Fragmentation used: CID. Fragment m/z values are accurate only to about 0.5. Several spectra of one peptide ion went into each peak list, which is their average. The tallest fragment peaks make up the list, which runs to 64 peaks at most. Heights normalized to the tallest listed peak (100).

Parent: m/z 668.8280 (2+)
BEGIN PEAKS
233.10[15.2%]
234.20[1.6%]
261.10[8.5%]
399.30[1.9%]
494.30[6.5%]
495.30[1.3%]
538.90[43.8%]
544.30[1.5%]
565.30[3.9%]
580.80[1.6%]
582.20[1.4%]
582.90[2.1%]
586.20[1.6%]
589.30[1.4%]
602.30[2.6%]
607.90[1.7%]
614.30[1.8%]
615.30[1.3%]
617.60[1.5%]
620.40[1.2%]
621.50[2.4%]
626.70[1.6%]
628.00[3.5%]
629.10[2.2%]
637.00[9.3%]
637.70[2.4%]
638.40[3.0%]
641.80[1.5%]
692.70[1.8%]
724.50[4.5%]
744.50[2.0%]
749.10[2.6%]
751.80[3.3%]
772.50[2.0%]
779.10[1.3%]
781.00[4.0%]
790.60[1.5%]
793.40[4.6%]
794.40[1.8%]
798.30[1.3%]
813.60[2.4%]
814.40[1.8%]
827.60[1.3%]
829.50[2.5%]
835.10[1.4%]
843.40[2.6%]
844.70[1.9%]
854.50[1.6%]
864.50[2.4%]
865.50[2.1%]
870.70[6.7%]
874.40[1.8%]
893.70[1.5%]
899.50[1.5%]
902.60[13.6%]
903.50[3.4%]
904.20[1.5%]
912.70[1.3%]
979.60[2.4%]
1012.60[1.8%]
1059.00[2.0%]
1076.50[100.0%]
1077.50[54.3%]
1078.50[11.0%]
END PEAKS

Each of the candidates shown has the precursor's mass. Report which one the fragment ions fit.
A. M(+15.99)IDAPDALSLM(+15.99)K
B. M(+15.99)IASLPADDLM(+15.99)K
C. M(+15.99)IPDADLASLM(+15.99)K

Pick C, M(+15.99)IPDADLASLM(+15.99)K.

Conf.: very strong
Labelled peaks: 233.10 (a2), 261.10 (b2), 494.30 (y4), 495.30 (y4 isotope), 538.90 (y10 2+), 565.30 (y5), 793.40 (y7), 794.40 (y7 isotope), 843.40 (b8), 864.50 (y8), 979.60 (y9), 1076.50 (y10), 1077.50 (y10 isotope)